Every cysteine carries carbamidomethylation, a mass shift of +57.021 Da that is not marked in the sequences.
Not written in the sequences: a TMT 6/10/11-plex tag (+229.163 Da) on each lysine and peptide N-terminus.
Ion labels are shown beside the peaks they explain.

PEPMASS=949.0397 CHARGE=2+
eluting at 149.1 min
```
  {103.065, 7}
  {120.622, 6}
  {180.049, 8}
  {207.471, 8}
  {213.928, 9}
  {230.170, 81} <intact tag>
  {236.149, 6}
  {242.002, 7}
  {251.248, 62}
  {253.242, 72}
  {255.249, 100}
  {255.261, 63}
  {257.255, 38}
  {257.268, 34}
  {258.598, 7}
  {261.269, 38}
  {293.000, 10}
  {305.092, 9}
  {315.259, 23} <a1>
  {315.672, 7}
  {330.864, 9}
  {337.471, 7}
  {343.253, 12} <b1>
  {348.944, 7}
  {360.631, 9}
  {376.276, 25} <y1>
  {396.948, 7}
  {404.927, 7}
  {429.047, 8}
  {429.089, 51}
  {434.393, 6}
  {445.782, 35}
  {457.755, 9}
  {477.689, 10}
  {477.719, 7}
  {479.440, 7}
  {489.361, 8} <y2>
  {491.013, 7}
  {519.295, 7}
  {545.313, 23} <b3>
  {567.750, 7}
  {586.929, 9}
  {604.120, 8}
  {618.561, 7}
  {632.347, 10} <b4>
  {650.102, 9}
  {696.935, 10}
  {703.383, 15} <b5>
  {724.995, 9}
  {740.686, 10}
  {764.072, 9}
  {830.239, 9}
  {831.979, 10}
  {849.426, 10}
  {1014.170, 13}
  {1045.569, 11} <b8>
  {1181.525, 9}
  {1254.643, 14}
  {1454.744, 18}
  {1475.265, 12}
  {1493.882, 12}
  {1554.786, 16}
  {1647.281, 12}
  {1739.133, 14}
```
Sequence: ISDSATQLESFIK - highly likely
Formula: C79[13C]8H143N17[15N]2O27 | Theoretical neutral mass: 1896.0610 Da | Precursor mass error: +2.0 ppm | Intensity explained: 19% | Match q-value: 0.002 | Source protein: Presequence protease, mitochondrial (A0A3Q2GDE1) | Position in protein: 786-798 | Observed mass: 1896.065 Da | Stretches of unproven order: S2-D3, T6-L8, E9-F11

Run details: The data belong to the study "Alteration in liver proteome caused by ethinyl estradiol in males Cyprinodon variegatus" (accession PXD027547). The biological material was derived from Cyprinodon variegatus. Experimental condition: run type: fraction series; material: liver; sex: male; TMT mix: 5 ethinyl estradiol 100 ng/L pools and 5 solvent control (DMSO) pools; time: 7 days exposure. The peptides result from digestion with trypsin. Acquired on LTQ Orbitrap Elite.